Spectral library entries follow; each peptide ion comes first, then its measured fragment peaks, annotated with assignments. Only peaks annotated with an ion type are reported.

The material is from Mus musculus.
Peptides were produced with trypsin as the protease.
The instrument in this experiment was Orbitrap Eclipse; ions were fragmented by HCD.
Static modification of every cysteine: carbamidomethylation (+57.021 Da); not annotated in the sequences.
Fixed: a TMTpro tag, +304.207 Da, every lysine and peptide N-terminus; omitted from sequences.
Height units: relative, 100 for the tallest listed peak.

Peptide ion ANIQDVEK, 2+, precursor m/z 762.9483
	mz: 200.139 | intensity: 6 | label: internal NI-CO
	mz: 228.134 | intensity: 4 | label: internal NI
	mz: 242.150 | intensity: 4 | label: internal IQ
	mz: 244.092 | intensity: 4 | label: internal QD
	mz: 305.214 | intensity: 70 | label: tag ion
	mz: 343.161 | intensity: 4 | label: internal QDV
	mz: 348.256 | intensity: 33 | label: a1+
	mz: 357.176 | intensity: 5 | label: internal IQD
	mz: 376.251 | intensity: 66 | label: b1+
	mz: 451.319 | intensity: 83 | label: y1+
	mz: 462.299 | intensity: 16 | label: a2+
	mz: 471.219 | intensity: 8 | label: internal NIQD
	mz: 490.294 | intensity: 97 | label: b2+
	mz: 562.351 | intensity: 7 | label: y2-H2O+
	mz: 575.383 | intensity: 36 | label: a3+
	mz: 580.362 | intensity: 38 | label: y2+
	mz: 603.378 | intensity: 46 | label: b3+
	mz: 661.420 | intensity: 5 | label: y3-H2O+
	mz: 679.430 | intensity: 44 | label: y3+
	mz: 703.442 | intensity: 7 | label: a4+
	mz: 713.422 | intensity: 3 | label: b4-H2O+
	mz: 731.436 | intensity: 32 | label: b4+
	mz: 754.434 | intensity: 10 | label: parent-NH3++
	mz: 794.457 | intensity: 29 | label: y4+
	mz: 829.436 | intensity: 5 | label: b5-NH3+
	mz: 846.463 | intensity: 100 | label: b5+
	mz: 904.503 | intensity: 5 | label: y5-H2O+
	mz: 905.491 | intensity: 9 | label: y5-NH3+
	mz: 922.514 | intensity: 26 | label: y5+
	mz: 945.531 | intensity: 32 | label: b6+
	mz: 1035.598 | intensity: 10 | label: y6+
	mz: 1046.585 | intensity: 4 | label: a7+
	mz: 1057.552 | intensity: 3 | label: b7-NH3+
	mz: 1074.574 | intensity: 23 | label: b7+
	mz: 1132.608 | intensity: 4 | label: y7-NH3+
	mz: 1149.641 | intensity: 14 | label: y7+
Match probability: 99%

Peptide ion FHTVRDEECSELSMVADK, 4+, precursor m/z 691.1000
	mz: 110.071 | intensity: 4 | label: imm H
	mz: 191.084 | intensity: 3 | label: internal SM-CO
	mz: 199.071 | intensity: 2 | label: internal SE-H2O
	mz: 217.082 | intensity: 4 | label: internal SE
	mz: 219.079 | intensity: 3 | label: internal SM
	mz: 305.214 | intensity: 11 | label: tag ion
	mz: 451.319 | intensity: 48 | label: y1+
	mz: 452.282 | intensity: 7 | label: b1+
	mz: 473.284 | intensity: 2 | label: b5++
	mz: 493.572 | intensity: 4 | label: b9+++
	mz: 522.583 | intensity: 4 | label: b10+++
	mz: 530.796 | intensity: 6 | label: b6++
	mz: 548.336 | intensity: 4 | label: y2-H2O+
	mz: 565.596 | intensity: 6 | label: b11+++
	mz: 566.346 | intensity: 51 | label: y2+
	mz: 595.318 | intensity: 3 | label: b7++
	mz: 619.374 | intensity: 3 | label: y3-H2O+
	mz: 632.301 | intensity: 4 | label: b13+++
	mz: 637.384 | intensity: 67 | label: y3+
	mz: 659.839 | intensity: 12 | label: b8++
	mz: 736.452 | intensity: 15 | label: y4+
	mz: 739.854 | intensity: 20 | label: b9++
	mz: 774.365 | intensity: 14 | label: b10-H2O++
	mz: 783.370 | intensity: 23 | label: b10++
	mz: 838.886 | intensity: 10 | label: b11-H2O++
	mz: 847.891 | intensity: 100 | label: b11++
	mz: 904.433 | intensity: 26 | label: b12++
	mz: 938.943 | intensity: 70 | label: b13-H2O++
	mz: 947.949 | intensity: 37 | label: b13++
	mz: 954.526 | intensity: 2 | label: y6+
	mz: 1004.465 | intensity: 7 | label: b14-H2O++
	mz: 1013.469 | intensity: 4 | label: b14++
Match probability: 99%

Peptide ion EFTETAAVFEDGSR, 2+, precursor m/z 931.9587
	mz: 112.087 | intensity: 3 | label: imm R-NH3
	mz: 120.081 | intensity: 25 | label: imm F
	mz: 158.092 | intensity: 18 | label: y1-NH3+
	mz: 175.119 | intensity: 41 | label: y1+
	mz: 226.118 | intensity: 3 | label: internal TAA-H2O
	mz: 244.129 | intensity: 4 | label: internal TAA
	mz: 245.125 | intensity: 3 | label: y2-NH3+
	mz: 262.152 | intensity: 3 | label: y2+
	mz: 301.161 | intensity: 8 | label: y3-H2O+
	mz: 302.146 | intensity: 8 | label: y3-NH3+
	mz: 305.214 | intensity: 26 | label: tag ion
	mz: 314.135 | intensity: 4 | label: internal TET-H2O
	mz: 319.172 | intensity: 100 | label: y3+
	mz: 332.145 | intensity: 3 | label: internal TET
	mz: 392.144 | intensity: 4 | label: internal FED
	mz: 406.261 | intensity: 9 | label: a1+
	mz: 416.188 | intensity: 3 | label: y4-H2O+
	mz: 417.173 | intensity: 8 | label: y4-NH3+
	mz: 434.199 | intensity: 12 | label: y4+
	mz: 434.257 | intensity: 21 | label: b1+
	mz: 553.330 | intensity: 3 | label: a2+
	mz: 563.240 | intensity: 3 | label: y5+
	mz: 581.327 | intensity: 4 | label: b2+
	mz: 664.363 | intensity: 3 | label: b3-H2O+
	mz: 682.373 | intensity: 4 | label: b3+
	mz: 693.282 | intensity: 5 | label: y6-NH3+
	mz: 710.309 | intensity: 3 | label: y6+
	mz: 811.416 | intensity: 5 | label: b4+
	mz: 880.413 | intensity: 4 | label: y8+
	mz: 912.467 | intensity: 3 | label: b5+
	mz: 1052.495 | intensity: 4 | label: y10+
	mz: 1054.541 | intensity: 3 | label: b7+
Match probability: 99%